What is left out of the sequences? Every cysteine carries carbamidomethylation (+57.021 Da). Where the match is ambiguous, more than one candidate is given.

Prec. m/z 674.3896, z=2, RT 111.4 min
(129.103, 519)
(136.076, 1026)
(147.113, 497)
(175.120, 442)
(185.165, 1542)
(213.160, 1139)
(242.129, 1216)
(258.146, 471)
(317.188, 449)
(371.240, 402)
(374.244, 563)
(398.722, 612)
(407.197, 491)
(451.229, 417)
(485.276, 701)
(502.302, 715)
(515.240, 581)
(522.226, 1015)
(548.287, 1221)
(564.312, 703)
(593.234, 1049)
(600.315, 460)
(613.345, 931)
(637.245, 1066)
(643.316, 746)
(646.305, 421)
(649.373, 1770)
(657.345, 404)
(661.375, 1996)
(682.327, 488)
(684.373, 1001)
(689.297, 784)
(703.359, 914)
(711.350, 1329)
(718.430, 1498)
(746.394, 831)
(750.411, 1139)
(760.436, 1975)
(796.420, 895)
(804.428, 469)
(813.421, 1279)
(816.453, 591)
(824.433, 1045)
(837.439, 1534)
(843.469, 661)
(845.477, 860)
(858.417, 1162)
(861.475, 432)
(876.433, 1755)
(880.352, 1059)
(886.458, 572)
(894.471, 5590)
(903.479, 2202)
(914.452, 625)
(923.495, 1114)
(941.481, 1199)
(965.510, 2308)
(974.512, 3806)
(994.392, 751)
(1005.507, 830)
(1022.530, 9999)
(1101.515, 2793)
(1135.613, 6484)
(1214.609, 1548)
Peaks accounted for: {"y(1) +K": 147.113, "y(3) +NI": 374.244, "y(4) +Q": 502.302, "y(5) +F": 649.373, "y(6) +T": 750.411, "y(7) +S": 837.439, "y(8) +G": 894.471, "y(9) +A": 965.510, "y(10) +G": 1022.530, "y(11) +L": 1135.613, "b(2) +LV": 213.160, "y(1)-H2O": 129.103, "y(4)-NH3": 485.276, "y(10)-NH3": 1005.507, "a(2)": 185.165}
Shortlist:
1. LVLGAGSTFQNIK 99%
Mods: none | Formula: C61H102N16O18 | Share of listed intensity explained: 42% | Cleavages seen: 10 of 12 | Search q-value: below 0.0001 | Source protein: Ribosomal protein/NADH dehydrogenase domain-containing protein (BN1205_065840, B9Q7N4) | Position in protein: 9-21 | Taxon: Toxoplasma gondii

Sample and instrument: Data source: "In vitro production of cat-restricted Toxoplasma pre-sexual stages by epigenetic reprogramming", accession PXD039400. Organisms in this study: Homo sapiens and Toxoplasma gondii RH. Experimental condition: strain: RH AP2XII-1 mAID / AP2XI-2 mAID; material: infected human foreskin fibroblast cells; genotype: AP2XII-1 and AP2XI-2 conditional double knockdown (auxin-inducible degron); treatment: indole-3-acetic acid (AP2 depletion); time: 48 h; medium: DMEM with 10% fetal bovine serum. Proteolysis was carried out with trypsin. The spectra were recorded on Q Exactive HF.